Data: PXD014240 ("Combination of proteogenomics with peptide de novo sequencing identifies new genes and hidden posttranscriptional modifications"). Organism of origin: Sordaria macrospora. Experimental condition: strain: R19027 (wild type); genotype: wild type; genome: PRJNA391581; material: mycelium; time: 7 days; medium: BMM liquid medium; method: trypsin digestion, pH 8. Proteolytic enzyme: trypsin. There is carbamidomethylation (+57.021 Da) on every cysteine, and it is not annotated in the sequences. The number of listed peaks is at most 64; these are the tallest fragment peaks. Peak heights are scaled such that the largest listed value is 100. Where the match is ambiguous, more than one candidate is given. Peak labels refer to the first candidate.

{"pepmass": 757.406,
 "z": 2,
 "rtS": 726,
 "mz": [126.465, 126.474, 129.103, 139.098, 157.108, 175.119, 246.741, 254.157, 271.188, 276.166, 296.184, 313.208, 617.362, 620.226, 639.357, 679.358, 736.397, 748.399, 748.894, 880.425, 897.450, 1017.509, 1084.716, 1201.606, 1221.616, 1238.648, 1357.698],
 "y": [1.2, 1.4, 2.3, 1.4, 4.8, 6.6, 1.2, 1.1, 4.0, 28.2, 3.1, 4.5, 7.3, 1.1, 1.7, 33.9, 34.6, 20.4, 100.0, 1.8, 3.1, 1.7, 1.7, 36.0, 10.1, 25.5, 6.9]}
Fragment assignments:
175.119: y1 +R
276.166: y2 +T
617.362: y5 +VIE
1017.509: y9
1201.606: y11 +PS
1357.698: y12 +R
679.358: y12++
313.208: b2 +RR
897.450: b8
1238.648: b11 +VIE
157.108: y1-H2O
296.184: b2-NH3
880.425: b8-NH3
1221.616: b11-NH3
748.399: precursor-H2O++
748.894: precursor-NH3++
Possible sequences:
1) RRPSAAEEVIETR: 99%
Modifications: none | Molecular formula: C62H108N22O22 | Monoisotopic mass: 1512.8009 Da | Bonds covered: 6 of 12 | Protein match: Tr-type G domain-containing protein (SMACR_07872, A0A8S8ZCQ3) | Species: Sordaria macrospora | Measured neutral mass: 1512.797 Da